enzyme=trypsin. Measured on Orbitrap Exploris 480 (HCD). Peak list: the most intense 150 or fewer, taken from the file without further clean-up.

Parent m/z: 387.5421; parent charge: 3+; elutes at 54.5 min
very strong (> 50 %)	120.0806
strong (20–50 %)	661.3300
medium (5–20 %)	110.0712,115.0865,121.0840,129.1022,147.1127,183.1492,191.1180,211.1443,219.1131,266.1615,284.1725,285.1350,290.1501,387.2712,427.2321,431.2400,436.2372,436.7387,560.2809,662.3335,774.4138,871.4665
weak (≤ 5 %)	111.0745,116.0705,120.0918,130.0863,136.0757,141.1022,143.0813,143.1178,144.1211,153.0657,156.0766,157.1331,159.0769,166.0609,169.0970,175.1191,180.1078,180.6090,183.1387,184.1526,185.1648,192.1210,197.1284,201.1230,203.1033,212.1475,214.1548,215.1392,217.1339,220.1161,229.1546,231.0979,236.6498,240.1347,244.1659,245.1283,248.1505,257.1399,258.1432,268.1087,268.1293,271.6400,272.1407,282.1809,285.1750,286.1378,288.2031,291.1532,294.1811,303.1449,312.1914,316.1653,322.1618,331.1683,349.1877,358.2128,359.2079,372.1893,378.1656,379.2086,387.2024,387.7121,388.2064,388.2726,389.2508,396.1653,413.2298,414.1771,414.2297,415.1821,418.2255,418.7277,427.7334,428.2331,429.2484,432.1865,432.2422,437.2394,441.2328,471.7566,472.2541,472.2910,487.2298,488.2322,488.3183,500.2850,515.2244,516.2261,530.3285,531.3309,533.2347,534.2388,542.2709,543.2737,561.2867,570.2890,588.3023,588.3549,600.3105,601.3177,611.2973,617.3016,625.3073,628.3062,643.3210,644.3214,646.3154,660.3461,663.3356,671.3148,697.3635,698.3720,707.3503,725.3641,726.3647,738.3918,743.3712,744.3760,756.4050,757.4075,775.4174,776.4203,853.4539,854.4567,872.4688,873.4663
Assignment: FAAPLTEFHK
How sure: high
Modified residues: none; Molecular formula: C56H81N13O14; Cleavages seen: 8 of 9; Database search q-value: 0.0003
Ions assigned: 147.11: y1, 284.17: y2, 431.24: y3, 560.28: y4, 661.33: y5, 331.17: y5^2, 774.41: y6, 871.47: y7, 436.24: y7^2, 471.76: y8^2, 219.11: b2, 290.15: b3, 500.29: b5, 129.10: y1-18, 130.09: y1-17, 266.16: y2-18, 413.23: y3-18, 542.27: y4-18, 271.64: y4-18^2, 643.32: y5-18, 322.16: y5-18^2, 756.41: y6-18, 853.45: y7-18, 427.23: y7-18^2, 191.12: a2, 472.29: a5, 115.09: int(AA-28), 141.10: int(AP-28), 143.08: int(AA), 169.10: int(AP), 183.15: int(PL-28), 197.13: int(LT-18), 203.10: int(TE-28), 211.14: int(PL), 215.14: int(LT), 231.10: int(TE), 240.13: int(AAP), 257.14: int(FH-28), 282.18: int(APL), 285.14: int(FH), 294.18: int(PLT-18), 312.19: int(PLT), 378.17: int(TEF), 396.17: int(EFH-18), 414.18: int(EFH), 441.23: int(PLTE), 515.22: int(TEFH), 588.30: int(PLTEF), 725.36: int(PLTEFH), 110.07: immonium H, 120.08: immonium F, 111.07: immonium H M+1, 121.08: immonium F M+1, 184.15: int(PL-28) M+1, 192.12: a2 M+1, 212.15: int(PL) M+1, 220.12: b2 M+1, 258.14: int(FH-28) M+1, 272.14: y4-18^2 M+1, 285.18: y2 M+1, 286.14: int(FH) M+1, 291.15: b3 M+1, 414.23: y3-18 M+1, 415.18: int(EFH) M+1, 427.73: y7-18^2 M+1, 428.23: y7-18^2 M+2, 432.24: y3 M+1, 436.74: y7^2 M+1, 437.24: y7^2 M+2, 472.25: y8^2 M+1, 516.23: int(TEFH) M+1, 543.27: y4-18 M+1, 561.29: y4 M+1, 644.32: y5-18 M+1, 662.33: y5 M+1, 663.34: y5 M+2, 726.36: int(PLTEFH) M+1, 757.41: y6-18 M+1, 775.42: y6 M+1, 776.42: y6 M+2, 854.46: y7-18 M+1, 872.47: y7 M+1, 873.47: y7 M+2